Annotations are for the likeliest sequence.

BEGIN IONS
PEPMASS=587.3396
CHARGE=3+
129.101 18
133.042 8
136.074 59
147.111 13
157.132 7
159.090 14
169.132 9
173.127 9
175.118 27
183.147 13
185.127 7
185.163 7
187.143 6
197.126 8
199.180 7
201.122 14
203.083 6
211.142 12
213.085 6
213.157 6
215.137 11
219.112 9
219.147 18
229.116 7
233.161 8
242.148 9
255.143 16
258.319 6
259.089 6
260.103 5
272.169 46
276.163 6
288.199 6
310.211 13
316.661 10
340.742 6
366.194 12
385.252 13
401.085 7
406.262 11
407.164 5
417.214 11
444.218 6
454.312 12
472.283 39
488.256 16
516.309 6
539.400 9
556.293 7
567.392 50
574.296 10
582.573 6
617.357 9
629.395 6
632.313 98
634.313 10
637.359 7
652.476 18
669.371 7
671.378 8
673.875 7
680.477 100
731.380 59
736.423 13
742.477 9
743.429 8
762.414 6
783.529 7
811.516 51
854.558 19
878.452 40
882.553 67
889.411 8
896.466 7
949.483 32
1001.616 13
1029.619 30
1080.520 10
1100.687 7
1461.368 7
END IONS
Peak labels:
175.118	y1+
272.169	y2+
385.252	y3+
472.283	y4+
632.313	y5+
316.661	y5++
731.380	y6+
366.194	y6++
878.452	y7+
949.483	y8+
1080.520	y9+
454.312	b4+
567.392	b5+
680.477	b6+
340.742	b6++
811.516	b7+
406.262	b7++
882.553	b8+
1029.619	b9+
255.143	y2-NH3+
219.147	b4-NH3++
539.400	a5+
652.476	a6+
783.529	a7+
854.558	a8+
1001.616	a9+
157.132	int. IA-CO
173.127	int. SL-CO
183.147	int. LP-CO
185.127	int. IA
201.122	int. SL
203.083	int. MA
211.142	int. LP
219.112	int. AF
260.103	int. VC(+57.02)
133.042	imm. C(cam)
Assignment: RLIALLMAFVC(+57.02)SLPR - 99%
Modified residues: carbamidomethylation on C11
Formula: C80H138N22O18S2
Precursor error: -1.8 ppm
Explained intensity: 68%
Bonds covered: 11 of 14
Protein match: MMS19 nucleotide excision repair protein homolog (MMS19, Q96T76)
Protein's organism: Homo sapiens
Measured neutral mass: 1758.997 Da
Order not fixed by the main ion series: R1-A4

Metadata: Sample from Homo sapiens. The mass spectrometer was Q Exactive.